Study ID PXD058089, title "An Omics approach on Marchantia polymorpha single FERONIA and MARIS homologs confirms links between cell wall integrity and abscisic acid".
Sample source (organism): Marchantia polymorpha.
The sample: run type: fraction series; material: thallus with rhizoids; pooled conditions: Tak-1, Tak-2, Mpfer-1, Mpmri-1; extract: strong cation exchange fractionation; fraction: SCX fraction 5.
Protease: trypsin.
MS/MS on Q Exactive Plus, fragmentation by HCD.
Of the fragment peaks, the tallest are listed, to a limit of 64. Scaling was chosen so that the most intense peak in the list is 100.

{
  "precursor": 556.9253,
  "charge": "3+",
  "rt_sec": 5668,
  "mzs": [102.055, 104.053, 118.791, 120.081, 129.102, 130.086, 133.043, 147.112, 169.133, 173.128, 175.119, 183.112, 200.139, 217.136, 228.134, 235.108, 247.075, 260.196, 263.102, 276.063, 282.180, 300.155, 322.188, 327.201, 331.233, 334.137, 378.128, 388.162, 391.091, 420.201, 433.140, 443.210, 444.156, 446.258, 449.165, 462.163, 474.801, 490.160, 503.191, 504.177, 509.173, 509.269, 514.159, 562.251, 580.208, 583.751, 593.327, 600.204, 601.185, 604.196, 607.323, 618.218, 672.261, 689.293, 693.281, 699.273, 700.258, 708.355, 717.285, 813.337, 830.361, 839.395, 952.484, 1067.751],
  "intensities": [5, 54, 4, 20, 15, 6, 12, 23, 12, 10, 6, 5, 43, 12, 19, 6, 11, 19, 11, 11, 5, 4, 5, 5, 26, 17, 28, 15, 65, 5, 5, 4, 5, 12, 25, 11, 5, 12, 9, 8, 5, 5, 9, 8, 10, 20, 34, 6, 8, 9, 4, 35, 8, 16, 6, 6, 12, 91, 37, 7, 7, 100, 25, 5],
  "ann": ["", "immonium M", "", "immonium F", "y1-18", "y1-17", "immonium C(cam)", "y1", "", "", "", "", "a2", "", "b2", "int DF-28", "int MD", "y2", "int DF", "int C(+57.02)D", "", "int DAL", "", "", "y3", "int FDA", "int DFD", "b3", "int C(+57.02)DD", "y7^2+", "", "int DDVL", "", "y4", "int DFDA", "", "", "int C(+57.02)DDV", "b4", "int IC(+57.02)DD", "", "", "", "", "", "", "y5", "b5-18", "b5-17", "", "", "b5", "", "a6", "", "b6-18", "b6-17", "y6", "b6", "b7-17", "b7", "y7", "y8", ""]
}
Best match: NIC(+57.02)DDVLMDFDALK
Confidence in the match: 0.99
PTMs: carbamidomethylation on C3
Formula: C71H113N17O25S2
Calculated mass: 1667.7535 Da
Intensity explained: 82%
Bonds covered: 12 of 13
Precursor neutral mass: 1667.754 Da